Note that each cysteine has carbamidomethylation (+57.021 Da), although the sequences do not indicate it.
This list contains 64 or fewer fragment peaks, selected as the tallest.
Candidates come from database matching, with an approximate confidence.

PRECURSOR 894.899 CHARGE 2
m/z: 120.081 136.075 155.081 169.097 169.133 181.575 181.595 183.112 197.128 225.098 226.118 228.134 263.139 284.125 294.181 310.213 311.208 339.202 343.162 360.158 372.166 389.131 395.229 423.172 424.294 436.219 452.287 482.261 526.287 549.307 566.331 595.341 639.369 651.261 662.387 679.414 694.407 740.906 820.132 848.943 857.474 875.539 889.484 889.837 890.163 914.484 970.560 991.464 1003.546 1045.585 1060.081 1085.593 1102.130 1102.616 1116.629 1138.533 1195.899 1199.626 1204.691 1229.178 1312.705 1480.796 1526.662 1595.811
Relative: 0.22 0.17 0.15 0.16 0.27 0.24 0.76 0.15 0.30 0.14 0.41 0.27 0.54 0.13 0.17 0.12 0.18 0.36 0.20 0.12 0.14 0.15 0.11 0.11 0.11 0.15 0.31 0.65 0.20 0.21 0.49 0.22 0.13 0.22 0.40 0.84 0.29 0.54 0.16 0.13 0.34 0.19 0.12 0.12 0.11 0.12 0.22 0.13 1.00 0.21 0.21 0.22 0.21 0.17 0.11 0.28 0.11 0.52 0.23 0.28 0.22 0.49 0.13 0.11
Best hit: SHFFPFDLFPMCPF
Match confidence: strong
Competing matches: none
Monoisotopic mass: 1787.7840 Da; Intensity explained: 12%; Bonds covered: 6 of 13; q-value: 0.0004; Protein: Asporin (ASPN, Q9BXN1); Protein's organism: Homo sapiens; Neutral mass: 1787.783 Da; Specificity: one end was not made by the enzyme; Order not shown by the fragments: S1-H2, F4-L8, P10-M11, P13-F14
Assignments: 120.081 (immonium F), 225.098 (b2), 263.139 (y2), 372.166 (b3), 423.172 (y3), 651.261 (y5), 991.464 (b8), 1138.533 (b9), 1526.662 (b12)

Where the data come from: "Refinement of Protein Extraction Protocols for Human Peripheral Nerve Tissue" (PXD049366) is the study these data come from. The sample comes from Homo sapiens. Experimental condition: material: sural nerve tissue, fresh frozen; extract: RIPA buffer, Bullet Blender. The sample was digested using trypsin. Acquisition: HCD on Orbitrap Eclipse.